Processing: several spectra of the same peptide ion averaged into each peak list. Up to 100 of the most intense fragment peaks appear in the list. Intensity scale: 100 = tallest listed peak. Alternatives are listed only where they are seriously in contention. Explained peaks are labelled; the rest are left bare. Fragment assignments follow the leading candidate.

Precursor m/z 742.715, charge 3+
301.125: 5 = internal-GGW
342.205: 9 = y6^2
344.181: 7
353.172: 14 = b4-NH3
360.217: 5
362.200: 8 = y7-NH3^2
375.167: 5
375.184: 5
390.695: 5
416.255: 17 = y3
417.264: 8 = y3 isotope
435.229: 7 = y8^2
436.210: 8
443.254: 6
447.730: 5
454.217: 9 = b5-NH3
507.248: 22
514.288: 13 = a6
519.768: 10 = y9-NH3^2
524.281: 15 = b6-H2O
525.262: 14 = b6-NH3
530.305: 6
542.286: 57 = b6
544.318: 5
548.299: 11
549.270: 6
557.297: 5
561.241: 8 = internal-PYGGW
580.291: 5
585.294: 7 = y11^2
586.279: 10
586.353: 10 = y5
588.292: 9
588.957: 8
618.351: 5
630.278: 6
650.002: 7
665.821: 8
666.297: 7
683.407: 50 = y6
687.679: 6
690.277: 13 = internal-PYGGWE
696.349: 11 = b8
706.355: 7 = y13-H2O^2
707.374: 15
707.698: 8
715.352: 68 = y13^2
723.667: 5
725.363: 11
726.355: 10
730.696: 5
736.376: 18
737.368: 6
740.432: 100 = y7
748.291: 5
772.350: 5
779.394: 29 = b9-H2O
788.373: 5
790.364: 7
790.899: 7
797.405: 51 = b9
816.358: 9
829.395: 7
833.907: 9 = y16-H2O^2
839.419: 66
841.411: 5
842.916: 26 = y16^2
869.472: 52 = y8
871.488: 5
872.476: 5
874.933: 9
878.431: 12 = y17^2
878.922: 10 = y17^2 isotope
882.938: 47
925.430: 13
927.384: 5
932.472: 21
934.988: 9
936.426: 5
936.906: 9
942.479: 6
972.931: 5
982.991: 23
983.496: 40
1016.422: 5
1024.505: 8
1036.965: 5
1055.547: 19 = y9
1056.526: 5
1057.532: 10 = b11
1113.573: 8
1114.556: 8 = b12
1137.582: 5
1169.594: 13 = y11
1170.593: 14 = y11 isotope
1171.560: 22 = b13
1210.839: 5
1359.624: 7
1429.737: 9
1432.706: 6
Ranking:
* QAGLTAPGTPYGGWEGPGIQLR	0.99
Molecular formula: C100H152N28O30; Monoisotopic mass: 2225.1229 Da; Matched intensity: 54%; Residues whose order the peaks leave open: Q1-T5, P7-G8, P10-Y11, G18-I19, Q20-R22

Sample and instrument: The sample is from Zea mays. MS2 fragmentation method: CID.